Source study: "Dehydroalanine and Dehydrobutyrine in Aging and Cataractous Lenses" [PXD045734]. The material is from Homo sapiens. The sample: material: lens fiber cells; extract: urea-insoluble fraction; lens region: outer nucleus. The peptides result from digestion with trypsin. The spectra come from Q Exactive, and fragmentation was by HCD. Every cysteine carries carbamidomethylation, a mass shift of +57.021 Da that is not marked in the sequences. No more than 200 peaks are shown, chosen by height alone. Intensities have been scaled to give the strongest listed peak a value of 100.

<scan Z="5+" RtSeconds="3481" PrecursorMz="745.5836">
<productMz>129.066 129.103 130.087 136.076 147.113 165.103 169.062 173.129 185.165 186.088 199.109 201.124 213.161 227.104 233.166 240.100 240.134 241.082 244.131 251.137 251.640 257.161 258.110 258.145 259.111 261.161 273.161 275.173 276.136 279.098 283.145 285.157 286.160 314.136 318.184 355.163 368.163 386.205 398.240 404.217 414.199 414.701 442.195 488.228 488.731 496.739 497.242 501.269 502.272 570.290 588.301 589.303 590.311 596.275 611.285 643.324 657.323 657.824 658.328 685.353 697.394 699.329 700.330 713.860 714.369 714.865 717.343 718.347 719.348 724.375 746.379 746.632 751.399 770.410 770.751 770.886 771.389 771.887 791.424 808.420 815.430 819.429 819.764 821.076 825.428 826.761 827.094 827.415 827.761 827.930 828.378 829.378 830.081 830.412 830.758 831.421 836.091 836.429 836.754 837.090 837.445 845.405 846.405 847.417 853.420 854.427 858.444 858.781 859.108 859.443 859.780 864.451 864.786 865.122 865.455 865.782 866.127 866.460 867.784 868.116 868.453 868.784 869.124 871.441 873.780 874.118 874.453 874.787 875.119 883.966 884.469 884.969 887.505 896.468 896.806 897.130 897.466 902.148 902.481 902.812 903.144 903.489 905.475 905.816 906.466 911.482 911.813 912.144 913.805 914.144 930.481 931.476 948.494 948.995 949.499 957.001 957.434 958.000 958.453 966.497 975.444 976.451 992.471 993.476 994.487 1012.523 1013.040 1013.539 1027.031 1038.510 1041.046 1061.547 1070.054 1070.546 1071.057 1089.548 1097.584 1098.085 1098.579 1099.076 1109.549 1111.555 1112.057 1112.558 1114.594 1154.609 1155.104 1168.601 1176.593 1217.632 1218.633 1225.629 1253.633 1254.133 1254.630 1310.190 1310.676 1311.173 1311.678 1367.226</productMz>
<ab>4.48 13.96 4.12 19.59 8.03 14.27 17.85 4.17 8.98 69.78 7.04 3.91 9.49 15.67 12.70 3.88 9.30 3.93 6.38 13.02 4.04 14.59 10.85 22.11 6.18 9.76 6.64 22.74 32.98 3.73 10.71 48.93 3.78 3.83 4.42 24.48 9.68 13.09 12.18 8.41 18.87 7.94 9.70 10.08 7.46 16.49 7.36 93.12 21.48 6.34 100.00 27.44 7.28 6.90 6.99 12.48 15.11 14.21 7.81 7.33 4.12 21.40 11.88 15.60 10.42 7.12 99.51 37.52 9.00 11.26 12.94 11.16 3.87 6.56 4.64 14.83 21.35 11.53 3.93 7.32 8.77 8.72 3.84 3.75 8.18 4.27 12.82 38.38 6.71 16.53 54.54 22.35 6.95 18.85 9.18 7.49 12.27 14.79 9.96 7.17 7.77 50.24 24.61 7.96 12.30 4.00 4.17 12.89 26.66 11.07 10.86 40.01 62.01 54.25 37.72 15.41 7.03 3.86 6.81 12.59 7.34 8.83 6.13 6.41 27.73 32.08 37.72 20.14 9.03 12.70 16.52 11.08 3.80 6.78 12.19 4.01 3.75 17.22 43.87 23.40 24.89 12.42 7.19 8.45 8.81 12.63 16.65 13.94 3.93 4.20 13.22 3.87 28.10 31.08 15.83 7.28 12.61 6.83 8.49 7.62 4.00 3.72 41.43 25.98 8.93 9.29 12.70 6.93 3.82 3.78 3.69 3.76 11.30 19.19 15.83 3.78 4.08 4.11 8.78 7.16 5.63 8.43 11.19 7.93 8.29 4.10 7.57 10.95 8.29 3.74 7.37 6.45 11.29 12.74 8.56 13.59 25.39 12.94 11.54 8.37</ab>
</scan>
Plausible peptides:
1) GQVLFDKVCEHLNLLEKDYFGLLFQESPEQK 99%
PTMs: only the fixed ones
Chemical formula: C170H259N41O51S
Theoretical neutral mass: 3722.8654 Da
Mass error: +4.3 ppm
Explained intensity: 58%
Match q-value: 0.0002
Protein: Band 4.1-like protein 2 (EPB41L2, O43491)
Position in protein: 240-270
Stretches of unproven order: G1-Q2, F5-V8, C9-H11, K17-D18, Y19-G21
Fragment annotation:
m/z 588.301: y5
m/z 717.343: y6
m/z 501.269: y4
m/z 186.088: b2
m/z 828.378: y7-NH3
m/z 845.405: y7
m/z 285.157: b3
m/z 992.471: y8
m/z 874.453: b22^3 2nd isotope
m/z 718.347: y6 isotope
m/z 276.136: int. FQ
m/z 874.118: b22^3 isotope
m/z 948.995: b16^2 isotope
m/z 948.494: b16^2
m/z 873.780: b22^3
m/z 589.303: y5 isotope
m/z 993.476: y8 isotope
m/z 846.405: y7 isotope
m/z 355.163: int. PEQ
m/z 275.173: y2
m/z 829.378: y7-NH3 isotope
m/z 258.145: y2-NH3
m/z 502.272: y4 isotope
m/z 699.329: y6-H2O
m/z 771.389: b13^2 isotope
m/z 874.787: b22^3 3rd isotope
m/z 136.076: imm Y
m/z 414.199: y7-H2O^2
m/z 169.062: b2-NH3
m/z 911.813: b23^3 isotope
m/z 884.469: b15^2 isotope
m/z 496.739: y8^2
m/z 949.499: b16^2 2nd isotope
m/z 227.104: int. PE
m/z 713.860: b12^2
m/z 657.323: b11^2
m/z 770.886: b13^2
m/z 836.429: b21^3 isotope
m/z 257.161: a3
m/z 657.824: b11^2 isotope
m/z 129.103: y1-H2O
m/z 912.144: b23^3 2nd isotope
m/z 1310.190: b22^2
m/z 386.205: y3-H2O
m/z 251.137: y4^2
m/z 1254.133: b21^2 isotope
m/z 233.166: int. LF-CO
m/z 883.966: b15^2
m/z 911.482: b23^3
m/z 836.091: b21^3
m/z 398.240: b4
m/z 700.330: y6-H2O isotope
m/z 771.887: b13^2 2nd isotope
m/z 1070.054: b18^2
m/z 1253.633: b21^2
m/z 884.969: b15^2 2nd isotope
m/z 258.110: int. QE
m/z 488.228: y8-NH3^2
m/z 261.161: int. LF
m/z 442.195: int. QESP
m/z 368.163: int. YFG
m/z 213.161: int. VL
m/z 719.348: y6 2nd isotope
m/z 185.165: int. VL-CO
m/z 994.487: y8 2nd isotope
m/z 1254.630: b21^2 2nd isotope
m/z 404.217: y3
m/z 147.113: y1
m/z 414.701: y7-H2O^2 isotope
m/z 658.328: b11^2 2nd isotope
m/z 488.731: y8-NH3^2 isotope
m/z 1218.633: y10
m/z 497.242: y8^2 isotope
m/z 590.311: y5 2nd isotope
m/z 199.109: int. PE-CO
m/z 244.131: int. DK
m/z 570.290: y5-H2O
m/z 1109.549: y27^3
m/z 318.184: int. FGL
m/z 130.087: y1-NH3
m/z 251.640: y4^2 isotope
m/z 975.444: y8-NH3
m/z 240.100: int. QE-H2O
m/z 314.136: int. ESP
m/z 1027.031: y17-H2O^2
m/z 887.505: b8
m/z 286.160: b3 isotope
m/z 1061.547: b18-NH3^2
m/z 279.098: int. DY
m/z 976.451: y8-NH3 isotope